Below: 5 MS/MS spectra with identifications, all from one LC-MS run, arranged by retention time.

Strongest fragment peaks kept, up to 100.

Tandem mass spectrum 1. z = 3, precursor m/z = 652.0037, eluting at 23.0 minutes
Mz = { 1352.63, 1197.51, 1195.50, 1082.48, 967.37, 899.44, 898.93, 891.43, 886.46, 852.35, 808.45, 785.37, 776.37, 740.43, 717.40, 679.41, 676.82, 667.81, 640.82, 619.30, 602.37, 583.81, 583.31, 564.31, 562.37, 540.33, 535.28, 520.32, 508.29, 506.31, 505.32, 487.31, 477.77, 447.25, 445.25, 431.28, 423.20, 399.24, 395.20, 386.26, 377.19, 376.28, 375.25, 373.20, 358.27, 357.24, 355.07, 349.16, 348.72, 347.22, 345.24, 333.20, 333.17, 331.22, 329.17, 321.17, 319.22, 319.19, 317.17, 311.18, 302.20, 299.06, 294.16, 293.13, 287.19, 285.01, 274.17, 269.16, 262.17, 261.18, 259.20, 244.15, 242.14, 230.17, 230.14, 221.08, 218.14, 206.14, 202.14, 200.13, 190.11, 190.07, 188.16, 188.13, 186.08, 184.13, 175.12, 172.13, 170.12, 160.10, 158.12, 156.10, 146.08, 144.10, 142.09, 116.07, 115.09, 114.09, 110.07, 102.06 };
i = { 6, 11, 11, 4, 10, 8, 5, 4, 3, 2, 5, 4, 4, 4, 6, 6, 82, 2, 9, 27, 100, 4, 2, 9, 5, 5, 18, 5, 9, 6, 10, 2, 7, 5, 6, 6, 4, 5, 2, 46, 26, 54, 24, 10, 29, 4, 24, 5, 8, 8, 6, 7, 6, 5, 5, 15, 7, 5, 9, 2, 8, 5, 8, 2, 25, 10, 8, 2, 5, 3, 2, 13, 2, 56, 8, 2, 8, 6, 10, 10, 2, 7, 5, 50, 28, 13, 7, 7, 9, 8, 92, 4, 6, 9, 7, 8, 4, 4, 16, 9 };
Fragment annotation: 376.28 -> y1, 505.32 -> y2, 602.37 -> y3, 717.40 -> y4, 287.19 -> b1, 386.26 -> b2, 540.33 -> b4, 348.72 -> b5^2, 477.77 -> b7^2, 535.28 -> b8^2, 619.30 -> b10^2, 1352.63 -> b11, 676.82 -> b11^2, 487.31 -> y2-H2O, 244.15 -> y2-H2O^2, 776.37 -> y12-NH3^2, 679.41 -> b5-NH3, 808.45 -> b6-NH3, 667.81 -> b11-H2O^2, 259.20 -> a1, 358.27 -> a2, 311.18 -> int. PGR, 102.06 -> imm(E), 230.17 -> tag ion
Peptide call: (tmt)-GVPGREEDAD(-h2o)DPEK(tmt)
Confidence: 85%
Alternatives: another sequence or form (15%)
Chemical formula: C77[13C]8H134N20[15N]2O30 | Source protein: Ryanodine receptor 1 (Ryr1, E9PZQ0) | Species: Mus musculus

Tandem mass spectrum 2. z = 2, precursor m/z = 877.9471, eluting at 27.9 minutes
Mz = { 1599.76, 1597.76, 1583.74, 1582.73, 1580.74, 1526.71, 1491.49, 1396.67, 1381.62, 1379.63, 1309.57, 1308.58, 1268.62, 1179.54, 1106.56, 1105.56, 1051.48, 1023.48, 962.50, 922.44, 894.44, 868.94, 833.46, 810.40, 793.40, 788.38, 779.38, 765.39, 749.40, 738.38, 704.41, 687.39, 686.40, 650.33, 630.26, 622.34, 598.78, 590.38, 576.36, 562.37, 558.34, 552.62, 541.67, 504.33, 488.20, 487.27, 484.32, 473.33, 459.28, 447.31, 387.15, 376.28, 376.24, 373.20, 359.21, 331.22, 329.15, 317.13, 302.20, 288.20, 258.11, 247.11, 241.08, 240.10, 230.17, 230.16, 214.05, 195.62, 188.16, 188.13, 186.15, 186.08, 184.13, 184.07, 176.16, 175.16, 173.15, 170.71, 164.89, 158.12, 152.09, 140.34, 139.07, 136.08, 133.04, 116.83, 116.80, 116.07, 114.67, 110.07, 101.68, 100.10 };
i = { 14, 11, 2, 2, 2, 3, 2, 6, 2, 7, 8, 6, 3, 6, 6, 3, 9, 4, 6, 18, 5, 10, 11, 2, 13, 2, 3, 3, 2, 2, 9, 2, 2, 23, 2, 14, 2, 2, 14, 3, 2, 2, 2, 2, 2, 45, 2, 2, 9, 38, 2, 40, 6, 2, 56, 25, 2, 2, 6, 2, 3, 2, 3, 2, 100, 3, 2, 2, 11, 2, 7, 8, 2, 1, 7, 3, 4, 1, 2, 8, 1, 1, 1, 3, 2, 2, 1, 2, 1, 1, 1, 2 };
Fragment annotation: 376.28 -> y1, 447.31 -> y2, 576.36 -> y3, 704.41 -> y4, 833.46 -> y5, 962.50 -> y6, 1105.56 -> y7, 1268.62 -> y8, 1396.67 -> y9, 359.21 -> b1, 487.27 -> b2, 650.33 -> b3, 793.40 -> b4, 922.44 -> b5, 1051.48 -> b6, 1179.54 -> b7, 1308.58 -> b8, 558.34 -> y3-H2O, 686.40 -> y4-H2O, 687.39 -> y4-NH3, 331.22 -> a1, 459.28 -> a2, 622.34 -> a3, 765.39 -> a4, 894.44 -> a5, 1023.48 -> a6, 868.94 -> parent-H2O^2, 240.10 -> int. EQ-H2O, 258.11 -> int. EQ, 329.15 -> int. QEA, 387.15 -> int. EEQ, 136.08 -> imm(Y), 230.17 -> tag ion, 1309.57 -> b8 13C
Peptide call: (tmt)-EQYE(me)EEQEAK(tmt)
Confidence: 90%
Chemical formula: C70[13C]8H121N15[15N]2O28

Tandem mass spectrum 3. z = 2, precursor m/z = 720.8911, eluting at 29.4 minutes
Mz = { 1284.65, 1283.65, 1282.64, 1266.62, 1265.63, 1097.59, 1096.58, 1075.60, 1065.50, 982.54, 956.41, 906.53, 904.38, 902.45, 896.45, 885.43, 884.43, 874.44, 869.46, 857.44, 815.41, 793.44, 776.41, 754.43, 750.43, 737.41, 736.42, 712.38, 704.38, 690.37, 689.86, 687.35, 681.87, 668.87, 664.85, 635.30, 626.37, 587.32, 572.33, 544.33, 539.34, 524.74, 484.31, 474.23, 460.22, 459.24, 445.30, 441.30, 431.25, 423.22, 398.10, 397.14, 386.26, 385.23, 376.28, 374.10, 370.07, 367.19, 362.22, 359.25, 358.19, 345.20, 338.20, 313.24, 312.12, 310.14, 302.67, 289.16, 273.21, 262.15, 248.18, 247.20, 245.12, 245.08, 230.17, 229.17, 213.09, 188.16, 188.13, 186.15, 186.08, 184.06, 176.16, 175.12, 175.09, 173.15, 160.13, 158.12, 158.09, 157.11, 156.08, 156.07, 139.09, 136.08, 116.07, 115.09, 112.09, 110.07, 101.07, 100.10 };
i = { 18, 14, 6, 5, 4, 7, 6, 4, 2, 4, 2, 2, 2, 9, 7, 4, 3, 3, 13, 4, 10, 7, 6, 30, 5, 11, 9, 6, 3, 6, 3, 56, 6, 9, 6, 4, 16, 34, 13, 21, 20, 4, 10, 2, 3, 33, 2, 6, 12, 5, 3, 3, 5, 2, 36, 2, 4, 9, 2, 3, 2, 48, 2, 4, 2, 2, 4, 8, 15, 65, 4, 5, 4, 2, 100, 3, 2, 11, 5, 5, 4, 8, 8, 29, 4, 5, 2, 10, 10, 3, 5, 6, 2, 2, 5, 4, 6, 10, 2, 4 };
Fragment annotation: 376.28 -> y1, 539.34 -> y2, 626.37 -> y3, 754.43 -> y4, 869.46 -> y5, 982.54 -> y6, 1096.58 -> y7, 345.20 -> b1, 459.24 -> b2, 572.33 -> b3, 687.35 -> b4, 815.41 -> b5, 902.45 -> b6, 1065.50 -> b7, 359.25 -> y1-NH3, 736.42 -> y4-H2O, 737.41 -> y4-NH3, 884.43 -> b6-H2O, 431.25 -> a2, 544.33 -> a3, 874.44 -> a6, 712.38 -> parent-NH3^2, 101.07 -> imm(Q), 136.08 -> imm(Y), 230.17 -> tag ion, 1097.59 -> y7 13C
Peptide call: (tmt)-N(deam)NIDQSYK(tmt)
Confidence: 99%
Chemical formula: C57[13C]8H103N13[15N]2O21 | Source protein: Dehydrogenase/reductase SDR family member 7 (Dhrs7, Q9CXR1) | Species: Mus musculus

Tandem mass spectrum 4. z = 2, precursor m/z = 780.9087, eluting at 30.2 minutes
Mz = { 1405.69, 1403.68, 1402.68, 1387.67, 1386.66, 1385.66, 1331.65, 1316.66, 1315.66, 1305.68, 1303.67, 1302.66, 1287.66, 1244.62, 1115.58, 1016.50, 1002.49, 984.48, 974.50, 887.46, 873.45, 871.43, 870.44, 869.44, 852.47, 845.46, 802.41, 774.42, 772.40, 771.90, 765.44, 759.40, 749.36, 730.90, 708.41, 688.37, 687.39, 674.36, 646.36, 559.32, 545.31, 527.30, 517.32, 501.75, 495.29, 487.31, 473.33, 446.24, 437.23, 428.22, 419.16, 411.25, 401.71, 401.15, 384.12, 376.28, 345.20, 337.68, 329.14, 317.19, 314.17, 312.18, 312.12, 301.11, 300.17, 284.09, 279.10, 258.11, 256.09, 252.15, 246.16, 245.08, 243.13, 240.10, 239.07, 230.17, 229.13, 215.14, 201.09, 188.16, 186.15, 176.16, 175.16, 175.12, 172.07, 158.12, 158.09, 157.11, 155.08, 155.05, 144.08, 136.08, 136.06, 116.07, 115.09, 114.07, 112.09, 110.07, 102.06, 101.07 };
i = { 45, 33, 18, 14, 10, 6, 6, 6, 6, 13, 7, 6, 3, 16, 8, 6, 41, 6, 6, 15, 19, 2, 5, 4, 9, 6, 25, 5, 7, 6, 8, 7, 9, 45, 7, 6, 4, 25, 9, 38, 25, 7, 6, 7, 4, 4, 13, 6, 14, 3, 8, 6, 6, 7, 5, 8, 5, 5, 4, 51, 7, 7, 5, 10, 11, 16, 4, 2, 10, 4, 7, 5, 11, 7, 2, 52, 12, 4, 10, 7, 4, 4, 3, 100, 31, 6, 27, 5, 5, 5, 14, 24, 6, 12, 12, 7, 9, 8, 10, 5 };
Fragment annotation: 175.12 -> y1, 246.16 -> y2, 317.19 -> y3, 446.24 -> y4, 559.32 -> y5, 688.37 -> y6, 759.40 -> y7, 887.46 -> y8, 1016.50 -> y9, 545.31 -> b2, 674.36 -> b3, 802.41 -> b4, 873.45 -> b5, 437.23 -> b5^2, 1002.49 -> b6, 501.75 -> b6^2, 1115.58 -> b7, 1244.62 -> b8, 1315.66 -> b9, 157.11 -> y1-H2O, 158.09 -> y1-NH3, 229.13 -> y2-NH3, 300.17 -> y3-NH3, 428.22 -> y4-H2O, 869.44 -> y8-H2O, 527.30 -> b2-H2O, 984.48 -> b6-H2O, 517.32 -> a2, 646.36 -> a3, 774.42 -> a4, 845.46 -> a5, 974.50 -> a6, 1287.66 -> a9, 771.90 -> parent-H2O^2, 201.09 -> int. AE, 215.14 -> int. EL-CO, 240.10 -> int. EQ-H2O, 243.13 -> int. EL, 258.11 -> int. EQ, 314.17 -> int. AEL, 329.14 -> int. EQA, 101.07 -> imm(Q), 102.06 -> imm(E), 112.09 -> imm(R-NH3), 230.17 -> tag ion, 772.40 -> parent-H2O^2 13C, 1316.66 -> b9 13C
Peptide call: (tmt)-SK(succ)EQAELEAAR
Confidence: 90%
Chemical formula: C62[13C]4H110N17[15N]O25 | Source protein: Plectin (Plec, Q9QXS1) | Species: Mus musculus

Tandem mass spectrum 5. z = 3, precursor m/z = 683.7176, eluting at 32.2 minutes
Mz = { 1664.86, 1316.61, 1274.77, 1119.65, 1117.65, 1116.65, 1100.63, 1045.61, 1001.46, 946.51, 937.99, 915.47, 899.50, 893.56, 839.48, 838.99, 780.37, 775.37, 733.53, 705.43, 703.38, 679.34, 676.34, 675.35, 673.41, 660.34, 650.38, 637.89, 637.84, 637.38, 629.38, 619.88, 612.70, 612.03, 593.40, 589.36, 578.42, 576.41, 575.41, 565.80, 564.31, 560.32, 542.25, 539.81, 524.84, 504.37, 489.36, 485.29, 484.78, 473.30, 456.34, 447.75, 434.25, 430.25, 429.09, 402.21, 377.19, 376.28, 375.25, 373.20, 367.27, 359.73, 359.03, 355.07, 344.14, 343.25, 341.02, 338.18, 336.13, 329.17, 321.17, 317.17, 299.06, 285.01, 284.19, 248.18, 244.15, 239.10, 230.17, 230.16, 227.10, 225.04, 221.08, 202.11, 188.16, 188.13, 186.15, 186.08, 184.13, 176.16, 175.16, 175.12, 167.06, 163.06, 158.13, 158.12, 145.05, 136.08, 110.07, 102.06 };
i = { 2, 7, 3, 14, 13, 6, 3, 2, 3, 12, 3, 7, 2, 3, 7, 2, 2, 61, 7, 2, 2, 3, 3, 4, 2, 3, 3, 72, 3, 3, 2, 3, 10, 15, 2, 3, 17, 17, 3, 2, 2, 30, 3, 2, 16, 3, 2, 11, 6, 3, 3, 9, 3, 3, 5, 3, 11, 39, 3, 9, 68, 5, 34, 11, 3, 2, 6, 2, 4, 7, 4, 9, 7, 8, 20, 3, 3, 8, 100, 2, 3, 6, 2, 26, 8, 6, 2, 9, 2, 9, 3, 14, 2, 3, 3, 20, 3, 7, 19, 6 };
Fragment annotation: 376.28 -> y1, 733.53 -> y2, 367.27 -> y2^2, 524.84 -> y5^2, 589.36 -> y6^2, 1274.77 -> y7, 637.89 -> y7^2, 660.34 -> b3, 775.37 -> b4, 1001.46 -> b6, 1316.61 -> b9, 542.25 -> int. PESLD, 673.41 -> int. SLDK(tmt), 899.50 -> int. PESLDK(tmt), 102.06 -> imm(E), 230.17 -> tag ion
Peptide call: (tmt)-DSK(succ)DPESLDK(tmt)K(tmt)
Confidence: 90%
Chemical formula: C80[13C]12H152N17[15N]3O31 | Source protein: Microtubule-associated protein (Map4, A0A0G2JFH2) | Species: Mus musculus

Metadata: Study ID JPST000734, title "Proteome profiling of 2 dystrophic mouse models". Sampled organism(s): Mus musculus. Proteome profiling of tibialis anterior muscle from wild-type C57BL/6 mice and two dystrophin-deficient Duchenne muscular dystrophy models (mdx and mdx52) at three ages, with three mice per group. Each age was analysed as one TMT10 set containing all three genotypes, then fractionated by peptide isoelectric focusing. Muscle cryosections lysed in SDS, filter-aided digestion with trypsin, TMT10plex labelling, IPG-IEF pH 3.7-4.9 peptide fractionation; nanoLC C18 with DMSO/formic acid gradient, Q Exactive data-dependent top-5 HCD. Conditions of this sample: strain: C57BL/6 background; material: tibialis anterior muscle; health: mixed: healthy and Duchenne muscular dystrophy models; multiplexed genotypes: wild type, mdx, mdx52 (3 mice each); fraction: IEF fraction 22. enzyme=trypsin. Acquisition details: instrument Q Exactive, fragmentation HCD.